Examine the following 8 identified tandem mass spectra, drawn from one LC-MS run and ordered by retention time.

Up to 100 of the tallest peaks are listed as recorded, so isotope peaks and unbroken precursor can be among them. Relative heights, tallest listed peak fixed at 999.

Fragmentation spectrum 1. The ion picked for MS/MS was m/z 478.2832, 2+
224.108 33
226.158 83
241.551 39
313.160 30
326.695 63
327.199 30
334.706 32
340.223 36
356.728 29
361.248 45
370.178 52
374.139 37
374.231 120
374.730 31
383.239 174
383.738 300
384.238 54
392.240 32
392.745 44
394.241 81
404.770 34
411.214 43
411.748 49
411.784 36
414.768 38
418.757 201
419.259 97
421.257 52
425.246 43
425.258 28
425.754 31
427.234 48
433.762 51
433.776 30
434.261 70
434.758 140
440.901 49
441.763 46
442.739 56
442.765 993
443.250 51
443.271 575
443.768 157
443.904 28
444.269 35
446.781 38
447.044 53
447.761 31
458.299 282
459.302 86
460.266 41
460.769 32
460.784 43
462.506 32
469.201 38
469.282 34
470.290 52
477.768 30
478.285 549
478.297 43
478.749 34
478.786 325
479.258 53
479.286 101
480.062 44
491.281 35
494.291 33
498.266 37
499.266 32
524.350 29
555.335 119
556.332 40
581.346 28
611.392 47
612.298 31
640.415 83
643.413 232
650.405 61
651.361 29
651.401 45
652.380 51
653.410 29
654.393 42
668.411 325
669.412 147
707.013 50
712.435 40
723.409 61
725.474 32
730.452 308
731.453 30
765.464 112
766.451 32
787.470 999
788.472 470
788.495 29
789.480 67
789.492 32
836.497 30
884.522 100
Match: APGSGKPKLT
Match confidence: 99%
Ion assignments: 361.248 is y3, 458.299 is y4, 643.413 is y6, 730.452 is y7, 787.470 is y8, 394.241 is y8^2, 884.522 is y9, 442.765 is y9^2, 370.178 is b5, 498.266 is b6, 723.409 is b8, 836.497 is b9, 418.757 is b9^2, 712.435 is y7-H2O, 356.728 is y7-H2O^2, 433.762 is y9-H2O^2, 469.282 is precursor-H2O^2, 478.285 is precursor^2, 427.234 is internal-PGSGK, 419.259 is b9^2 13C, 443.271 is y9^2 13C, 443.768 is y9^2 13C2, 444.269 is y9^2 13C3, 459.302 is y4 13C, 478.786 is precursor^2 13C, 479.286 is precursor^2 13C2, 731.453 is y7 13C, 788.472 is y8 13C, 789.480 is y8 13C2

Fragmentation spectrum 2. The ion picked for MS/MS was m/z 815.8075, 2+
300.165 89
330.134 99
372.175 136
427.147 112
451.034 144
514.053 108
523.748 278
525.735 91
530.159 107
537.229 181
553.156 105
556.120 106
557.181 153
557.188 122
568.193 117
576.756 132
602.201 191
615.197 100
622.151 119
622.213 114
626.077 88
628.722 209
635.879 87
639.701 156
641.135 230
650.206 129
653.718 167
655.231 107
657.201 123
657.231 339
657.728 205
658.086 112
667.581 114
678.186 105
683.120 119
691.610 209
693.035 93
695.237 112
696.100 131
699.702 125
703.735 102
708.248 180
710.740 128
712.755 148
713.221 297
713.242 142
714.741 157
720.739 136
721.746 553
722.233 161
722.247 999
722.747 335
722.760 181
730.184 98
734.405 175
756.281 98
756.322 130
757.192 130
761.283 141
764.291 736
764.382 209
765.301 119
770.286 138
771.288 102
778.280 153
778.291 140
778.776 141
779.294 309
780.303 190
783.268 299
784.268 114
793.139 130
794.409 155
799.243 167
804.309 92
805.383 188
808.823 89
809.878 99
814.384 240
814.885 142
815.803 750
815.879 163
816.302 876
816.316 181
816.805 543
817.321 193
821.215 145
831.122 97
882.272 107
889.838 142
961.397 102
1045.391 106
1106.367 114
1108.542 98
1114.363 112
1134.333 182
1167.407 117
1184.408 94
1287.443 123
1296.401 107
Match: EAEDDDDHQEEELG
Match confidence: 90%
Ion assignments: 330.134 is b3, 1184.408 is b10, 657.231 is b11^2, 721.746 is b12^2, 778.291 is b13^2, 427.147 is b4-H2O, 657.201 is b6-H2O, 1296.401 is b11-NH3, 712.755 is b12-H2O^2, 713.242 is b12-NH3^2, 657.728 is b11^2 13C

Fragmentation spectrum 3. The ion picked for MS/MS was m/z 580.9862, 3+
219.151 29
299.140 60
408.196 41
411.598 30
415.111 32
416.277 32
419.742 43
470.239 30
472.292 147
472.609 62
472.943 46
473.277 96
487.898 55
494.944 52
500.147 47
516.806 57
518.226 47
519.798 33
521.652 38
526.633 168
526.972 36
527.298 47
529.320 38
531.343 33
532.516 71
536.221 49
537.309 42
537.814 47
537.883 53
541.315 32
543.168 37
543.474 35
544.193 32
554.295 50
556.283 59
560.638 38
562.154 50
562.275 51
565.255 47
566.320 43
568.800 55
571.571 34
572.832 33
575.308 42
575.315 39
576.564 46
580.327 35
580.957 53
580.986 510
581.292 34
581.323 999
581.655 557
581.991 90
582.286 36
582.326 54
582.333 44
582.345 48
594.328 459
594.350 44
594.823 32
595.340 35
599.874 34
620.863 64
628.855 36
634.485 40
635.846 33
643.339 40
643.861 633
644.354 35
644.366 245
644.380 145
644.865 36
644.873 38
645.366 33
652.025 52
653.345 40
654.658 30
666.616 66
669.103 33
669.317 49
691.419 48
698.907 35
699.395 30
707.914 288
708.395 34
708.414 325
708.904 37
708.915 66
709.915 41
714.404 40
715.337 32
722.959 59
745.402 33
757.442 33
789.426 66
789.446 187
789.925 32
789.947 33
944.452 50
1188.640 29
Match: YYKVDENGKISRLR
Match confidence: 99%
Ion assignments: 531.343 is y4, 472.292 is y8^2, 594.328 is y10^2, 643.861 is y11^2, 707.914 is y12^2, 789.446 is y13^2, 526.633 is y13^3, 554.295 is b4, 669.317 is b5, 698.907 is y12-H2O^2, 699.395 is y12-NH3^2, 299.140 is a2, 575.308 is precursor-NH3^3, 580.986 is precursor^3, 526.972 is y13^3 13C, 581.323 is precursor^3 13C, 581.655 is precursor^3 13C2, 581.991 is precursor^3 13C3, 644.366 is y11^2 13C, 644.865 is y11^2 13C2, 644.873 is y11^2 13C2, 645.366 is y11^2 13C3, 708.414 is y12^2 13C, 708.915 is y12^2 13C2, 789.947 is y13^2 13C

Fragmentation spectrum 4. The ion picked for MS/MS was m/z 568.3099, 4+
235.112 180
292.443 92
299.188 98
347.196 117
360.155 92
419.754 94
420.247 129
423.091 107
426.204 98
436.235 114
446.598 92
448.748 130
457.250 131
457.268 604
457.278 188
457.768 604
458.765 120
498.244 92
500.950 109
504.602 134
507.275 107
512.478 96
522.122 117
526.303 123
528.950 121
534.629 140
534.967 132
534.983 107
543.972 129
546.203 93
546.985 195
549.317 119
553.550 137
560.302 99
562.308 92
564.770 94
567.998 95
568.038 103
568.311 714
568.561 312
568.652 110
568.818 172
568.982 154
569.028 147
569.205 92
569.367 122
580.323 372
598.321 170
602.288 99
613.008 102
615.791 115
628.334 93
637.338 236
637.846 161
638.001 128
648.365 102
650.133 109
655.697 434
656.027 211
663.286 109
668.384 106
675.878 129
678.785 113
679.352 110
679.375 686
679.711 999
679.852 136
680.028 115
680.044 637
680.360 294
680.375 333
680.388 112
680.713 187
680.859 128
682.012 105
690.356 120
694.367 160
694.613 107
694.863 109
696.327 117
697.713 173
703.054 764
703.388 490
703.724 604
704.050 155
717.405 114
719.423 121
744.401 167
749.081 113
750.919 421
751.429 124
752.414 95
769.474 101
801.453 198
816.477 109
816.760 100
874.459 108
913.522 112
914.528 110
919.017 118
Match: YAAQVHLKSPFDPDNKRVKG
Match confidence: 90%
Ion assignments: 816.477 is y7, 913.522 is y8, 457.268 is y8^2, 680.360 is y12^2, 744.401 is y13^2, 919.017 is y16^2, 613.008 is y16^3, 655.697 is y17^3, 679.375 is y18^3, 703.054 is y19^3, 235.112 is b2, 679.352 is b12^2, 448.748 is y8-NH3^2, 628.334 is y11-NH3^2, 568.311 is precursor^4, 360.155 is internal-PFD, 436.235 is internal-AQVH, 457.768 is y8^2 13C, 568.561 is precursor^4 13C, 656.027 is y17^3 13C, 679.711 is y18^3 13C, 679.852 is b12^2 13C, 680.044 is y18^3 13C2, 680.375 is y18^3 13C3, 703.388 is y19^3 13C, 703.724 is y19^3 13C2, 914.528 is y8 13C

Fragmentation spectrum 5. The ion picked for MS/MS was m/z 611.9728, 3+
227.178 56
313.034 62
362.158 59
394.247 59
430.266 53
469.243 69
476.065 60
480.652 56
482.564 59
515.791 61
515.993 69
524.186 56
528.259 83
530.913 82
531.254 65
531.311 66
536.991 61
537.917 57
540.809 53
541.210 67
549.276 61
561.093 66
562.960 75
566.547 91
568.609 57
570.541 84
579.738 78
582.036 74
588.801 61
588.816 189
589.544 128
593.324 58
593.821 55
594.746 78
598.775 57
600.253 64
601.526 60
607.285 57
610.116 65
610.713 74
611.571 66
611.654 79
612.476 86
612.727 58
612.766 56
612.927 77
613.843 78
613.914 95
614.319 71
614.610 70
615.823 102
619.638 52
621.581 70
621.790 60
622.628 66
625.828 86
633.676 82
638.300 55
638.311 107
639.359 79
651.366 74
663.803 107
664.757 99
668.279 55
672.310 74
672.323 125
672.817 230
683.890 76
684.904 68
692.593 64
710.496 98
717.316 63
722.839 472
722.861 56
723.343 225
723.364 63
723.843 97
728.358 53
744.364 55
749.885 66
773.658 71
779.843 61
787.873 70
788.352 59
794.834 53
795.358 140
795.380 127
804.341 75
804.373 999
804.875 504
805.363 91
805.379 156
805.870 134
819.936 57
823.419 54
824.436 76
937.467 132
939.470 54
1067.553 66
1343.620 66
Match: LIYTNYENGKNDYVK
Match confidence: 99%
Ion assignments: 638.311 is y5, 823.419 is y7, 937.467 is y8, 469.243 is y8^2, 1343.620 is y11, 672.310 is y11^2, 722.839 is y12^2, 804.373 is y13^2, 227.178 is b2, 663.803 is y11-NH3^2, 795.358 is y13-H2O^2, 723.343 is y12^2 13C, 723.843 is y12^2 13C2, 804.875 is y13^2 13C, 805.379 is y13^2 13C2

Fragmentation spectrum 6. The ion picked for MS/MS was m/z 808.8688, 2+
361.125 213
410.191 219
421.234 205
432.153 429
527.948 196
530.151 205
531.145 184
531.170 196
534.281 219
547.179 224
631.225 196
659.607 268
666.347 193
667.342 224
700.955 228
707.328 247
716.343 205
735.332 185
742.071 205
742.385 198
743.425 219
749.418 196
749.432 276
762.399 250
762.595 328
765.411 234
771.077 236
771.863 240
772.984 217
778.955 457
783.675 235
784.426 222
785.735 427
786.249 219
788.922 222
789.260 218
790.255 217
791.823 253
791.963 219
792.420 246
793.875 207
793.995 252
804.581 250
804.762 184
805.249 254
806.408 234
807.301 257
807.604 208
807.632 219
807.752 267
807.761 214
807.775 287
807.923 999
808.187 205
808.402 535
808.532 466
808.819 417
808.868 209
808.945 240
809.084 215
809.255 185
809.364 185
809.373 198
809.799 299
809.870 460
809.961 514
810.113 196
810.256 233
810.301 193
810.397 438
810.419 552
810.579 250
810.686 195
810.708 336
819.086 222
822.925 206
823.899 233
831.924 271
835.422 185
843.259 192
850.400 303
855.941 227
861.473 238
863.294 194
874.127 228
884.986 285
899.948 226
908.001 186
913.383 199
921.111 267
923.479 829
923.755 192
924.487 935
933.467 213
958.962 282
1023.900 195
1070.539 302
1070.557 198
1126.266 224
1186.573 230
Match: ADMNDFGTVNEIYK
Match confidence: 90%
Ion assignments: 666.347 is y5, 765.411 is y6, 923.479 is y8, 1070.557 is y9, 432.153 is b4, 547.179 is b5, 530.151 is b5-NH3, 808.868 is precursor^2, 924.487 is y8 13C

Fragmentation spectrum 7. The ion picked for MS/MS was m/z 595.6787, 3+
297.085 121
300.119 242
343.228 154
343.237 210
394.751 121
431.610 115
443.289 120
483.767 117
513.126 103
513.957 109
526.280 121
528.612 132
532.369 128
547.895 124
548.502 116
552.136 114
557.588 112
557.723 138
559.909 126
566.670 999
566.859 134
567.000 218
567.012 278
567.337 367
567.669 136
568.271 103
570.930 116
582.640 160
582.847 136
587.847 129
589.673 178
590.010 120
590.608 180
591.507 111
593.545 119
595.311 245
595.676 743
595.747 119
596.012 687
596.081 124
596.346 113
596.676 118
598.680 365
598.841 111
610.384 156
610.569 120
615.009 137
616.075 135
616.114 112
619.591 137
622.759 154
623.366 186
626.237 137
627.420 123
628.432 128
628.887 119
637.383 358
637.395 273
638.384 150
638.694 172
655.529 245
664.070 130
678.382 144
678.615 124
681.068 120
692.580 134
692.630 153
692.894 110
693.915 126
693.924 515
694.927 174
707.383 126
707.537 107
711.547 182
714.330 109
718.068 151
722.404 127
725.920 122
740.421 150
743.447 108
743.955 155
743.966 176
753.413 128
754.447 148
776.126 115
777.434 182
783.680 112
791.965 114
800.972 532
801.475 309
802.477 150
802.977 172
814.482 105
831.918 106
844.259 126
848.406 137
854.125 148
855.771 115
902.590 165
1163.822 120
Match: SPDVLEIEFKKGVPVK
Match confidence: 90%
Ion assignments: 343.237 is y3, 627.420 is y6, 902.590 is y8, 637.383 is y11^2, 693.924 is y12^2, 743.447 is y13^2, 800.972 is y14^2, 566.670 is y15^3, 300.119 is b3, 443.289 is y8-NH3^2, 791.965 is y14-H2O^2, 589.673 is precursor-H2O^3, 595.676 is precursor^3, 567.000 is y15^3 13C, 567.337 is y15^3 13C2, 567.669 is y15^3 13C3, 590.010 is precursor-H2O^3 13C, 596.012 is precursor^3 13C, 596.346 is precursor^3 13C2, 596.676 is precursor^3 13C3, 743.955 is y13^2 13C, 801.475 is y14^2 13C

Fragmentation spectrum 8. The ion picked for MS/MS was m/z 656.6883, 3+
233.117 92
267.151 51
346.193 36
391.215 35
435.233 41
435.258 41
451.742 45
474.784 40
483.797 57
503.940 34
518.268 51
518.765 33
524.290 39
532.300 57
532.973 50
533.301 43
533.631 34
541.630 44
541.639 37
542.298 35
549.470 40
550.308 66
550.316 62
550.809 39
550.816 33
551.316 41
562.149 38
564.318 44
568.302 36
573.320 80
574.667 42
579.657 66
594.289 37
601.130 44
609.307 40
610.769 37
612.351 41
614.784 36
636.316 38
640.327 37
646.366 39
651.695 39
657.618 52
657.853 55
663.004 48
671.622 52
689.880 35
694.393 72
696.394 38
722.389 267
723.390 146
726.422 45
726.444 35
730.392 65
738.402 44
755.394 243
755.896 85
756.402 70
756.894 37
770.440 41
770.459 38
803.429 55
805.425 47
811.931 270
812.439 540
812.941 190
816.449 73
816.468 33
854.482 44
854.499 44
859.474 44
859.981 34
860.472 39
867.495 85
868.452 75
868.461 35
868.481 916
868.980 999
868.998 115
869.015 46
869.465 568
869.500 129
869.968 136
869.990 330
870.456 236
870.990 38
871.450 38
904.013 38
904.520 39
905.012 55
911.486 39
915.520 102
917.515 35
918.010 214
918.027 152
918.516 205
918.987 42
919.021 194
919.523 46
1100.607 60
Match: KGFFELFPSVSRNLLVD
Match confidence: 99%
Ion assignments: 233.117 is y2, 346.193 is y3, 573.320 is y5, 816.449 is y7, 915.520 is y8, 550.308 is y10^2, 609.307 is b5, 722.389 is b6, 869.465 is b7, 435.233 is b7^2, 755.394 is b13^2, 811.931 is b14^2, 868.481 is b15^2, 918.010 is b16^2, 911.486 is y16-H2O^2, 518.268 is b9-H2O^2, 568.302 is b10-NH3^2, 803.429 is b14-NH3^2, 859.474 is b15-H2O^2, 694.393 is a6, 550.809 is y10^2 13C, 551.316 is y10^2 13C2, 723.390 is b6 13C, 755.896 is b13^2 13C, 756.402 is b13^2 13C2, 859.981 is b15-H2O^2 13C, 868.980 is b15^2 13C, 918.516 is b16^2 13C, 919.021 is b16^2 13C2, 919.523 is b16^2 13C3

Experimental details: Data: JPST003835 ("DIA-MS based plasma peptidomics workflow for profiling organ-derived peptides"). Biological source: Mus musculus. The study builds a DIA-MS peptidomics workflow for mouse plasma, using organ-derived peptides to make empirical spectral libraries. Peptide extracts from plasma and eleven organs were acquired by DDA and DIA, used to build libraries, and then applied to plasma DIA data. Take into account that no protease digestion was applied to these peptides. The peptides were measured on timsTOF HT.